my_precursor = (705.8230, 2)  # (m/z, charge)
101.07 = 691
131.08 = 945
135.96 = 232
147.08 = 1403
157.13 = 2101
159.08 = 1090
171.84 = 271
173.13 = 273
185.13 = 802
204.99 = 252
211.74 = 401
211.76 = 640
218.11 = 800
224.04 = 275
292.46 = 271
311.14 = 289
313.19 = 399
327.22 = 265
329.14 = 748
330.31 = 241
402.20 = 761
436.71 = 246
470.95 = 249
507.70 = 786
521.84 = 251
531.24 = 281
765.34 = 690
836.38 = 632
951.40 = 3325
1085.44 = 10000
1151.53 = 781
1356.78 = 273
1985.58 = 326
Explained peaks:
y4+	402.20
y5+ +E	531.24
y7+ +YA	765.34
y8+ +A	836.38
y9+ +D	951.40
y11+ +SI	1151.53
b2+ +SA	159.08
b4-H2O+	329.14
a2+	131.08
Proposed sequence: SATSIDAYAETN[Ammonia-loss]GK [favoured, 70%]
Precursor neutral mass: 1409.631 Da

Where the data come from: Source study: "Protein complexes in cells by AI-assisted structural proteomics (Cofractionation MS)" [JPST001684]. Sample from Bacillus subtilis subsp. subtilis str. 168. Sample details: strain: 168. Protease used: trypsin. Analysis was carried out on Q Exactive.